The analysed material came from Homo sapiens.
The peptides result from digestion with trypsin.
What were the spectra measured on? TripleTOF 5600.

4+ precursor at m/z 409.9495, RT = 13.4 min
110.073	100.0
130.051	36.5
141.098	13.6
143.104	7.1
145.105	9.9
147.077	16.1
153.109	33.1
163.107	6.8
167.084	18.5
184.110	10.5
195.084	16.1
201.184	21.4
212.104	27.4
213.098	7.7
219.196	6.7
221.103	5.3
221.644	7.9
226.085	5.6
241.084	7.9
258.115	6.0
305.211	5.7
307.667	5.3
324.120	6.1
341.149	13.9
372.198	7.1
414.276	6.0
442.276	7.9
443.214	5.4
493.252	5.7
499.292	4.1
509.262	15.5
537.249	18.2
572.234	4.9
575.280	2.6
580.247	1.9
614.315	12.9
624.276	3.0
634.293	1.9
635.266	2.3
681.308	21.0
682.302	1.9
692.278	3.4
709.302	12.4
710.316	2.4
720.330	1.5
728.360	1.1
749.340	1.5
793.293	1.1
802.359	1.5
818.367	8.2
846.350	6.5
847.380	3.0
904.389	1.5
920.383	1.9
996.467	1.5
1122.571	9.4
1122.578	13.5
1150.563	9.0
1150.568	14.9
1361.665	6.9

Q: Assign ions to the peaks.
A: 110.07 [immonium H] | 130.05 [y1-NH3] | 147.08 [y1] | 341.15 [int(PNE)] | 614.32 [b3] | 1122.57 [a7] | 1150.56 [b7] | 221.64 [b1 2+] | 442.28 [b1] | 1361.67 [b9] | 414.28 [a1] | 307.67 [b3 2+] | 499.29 [b2] | 624.28 [y5] | 996.47 [b6-NH3] | 728.36 [b4]

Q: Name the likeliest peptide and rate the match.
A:
1) (itraq8)-HGDNREHPNEQ - 99%

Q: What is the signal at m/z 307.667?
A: At m/z 307.667: b3 2+, corresponding to the first 3 residues (HGD), charge 2+.